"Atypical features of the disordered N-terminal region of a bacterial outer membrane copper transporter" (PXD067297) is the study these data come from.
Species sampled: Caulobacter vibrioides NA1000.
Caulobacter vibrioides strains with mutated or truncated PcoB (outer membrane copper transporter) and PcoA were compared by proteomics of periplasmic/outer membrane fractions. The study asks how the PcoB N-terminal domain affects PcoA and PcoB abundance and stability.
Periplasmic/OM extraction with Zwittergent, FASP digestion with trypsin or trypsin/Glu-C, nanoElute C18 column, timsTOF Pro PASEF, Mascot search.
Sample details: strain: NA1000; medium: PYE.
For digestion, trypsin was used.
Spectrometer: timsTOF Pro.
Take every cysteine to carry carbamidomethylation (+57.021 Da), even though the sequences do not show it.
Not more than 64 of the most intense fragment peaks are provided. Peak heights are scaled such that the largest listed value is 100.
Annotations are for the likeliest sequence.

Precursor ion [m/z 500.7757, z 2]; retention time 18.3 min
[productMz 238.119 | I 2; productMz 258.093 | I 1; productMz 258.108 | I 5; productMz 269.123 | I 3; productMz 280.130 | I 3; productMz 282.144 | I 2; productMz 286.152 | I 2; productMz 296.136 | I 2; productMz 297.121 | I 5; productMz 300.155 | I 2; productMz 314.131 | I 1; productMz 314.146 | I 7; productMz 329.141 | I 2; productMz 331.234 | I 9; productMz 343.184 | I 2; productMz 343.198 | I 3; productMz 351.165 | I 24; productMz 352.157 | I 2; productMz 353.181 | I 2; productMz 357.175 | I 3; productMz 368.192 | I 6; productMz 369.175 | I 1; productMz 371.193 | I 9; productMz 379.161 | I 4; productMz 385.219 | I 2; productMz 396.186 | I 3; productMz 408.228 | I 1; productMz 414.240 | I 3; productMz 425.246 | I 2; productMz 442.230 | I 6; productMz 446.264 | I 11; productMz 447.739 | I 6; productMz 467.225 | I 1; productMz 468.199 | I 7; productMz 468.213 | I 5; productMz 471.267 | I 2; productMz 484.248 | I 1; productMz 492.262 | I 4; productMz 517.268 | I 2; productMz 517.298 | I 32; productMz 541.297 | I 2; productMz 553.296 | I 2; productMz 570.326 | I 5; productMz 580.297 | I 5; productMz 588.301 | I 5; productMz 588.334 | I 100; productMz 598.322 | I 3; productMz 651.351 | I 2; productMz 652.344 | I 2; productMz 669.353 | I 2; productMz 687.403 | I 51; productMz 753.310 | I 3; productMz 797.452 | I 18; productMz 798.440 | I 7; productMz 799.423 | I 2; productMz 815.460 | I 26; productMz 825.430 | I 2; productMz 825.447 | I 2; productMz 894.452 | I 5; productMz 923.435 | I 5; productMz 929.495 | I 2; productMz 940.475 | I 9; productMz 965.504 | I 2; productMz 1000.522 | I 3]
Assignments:
| m/z | ion |
|---|---|
| 331.234 | y3 +LAK |
| 446.264 | y4 +D |
| 517.298 | y5 +A |
| 588.334 | y6 +A |
| 687.403 | y7 +V |
| 815.460 | y8 +Q |
| 408.228 | y8(2+) |
| 929.495 | y9 +N |
| 314.146 | b3 +ANQ |
| 484.248 | b5 +VA |
| 570.326 | y6-18 |
| 797.452 | y8-18 |
| 798.440 | y8-17 |
| 296.136 | b3-18 |
| 297.121 | b3-17 |
| 396.186 | b4-17 |
| 467.225 | b5-17 |
| 286.152 | a3 |
| 492.262 | p-17(2+) |
| 258.108 | int. AAD |
| 300.155 | int. ADL |
| 357.175 | int. VAAD |
| 371.193 | int. AADL |
Peptide: ANQVAADLAK
Certainty: 0.99
Modifications: none
Precursor mass error: +1.9 ppm
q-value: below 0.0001
Species: Caulobacter vibrioides
Observed mass: 999.537 Da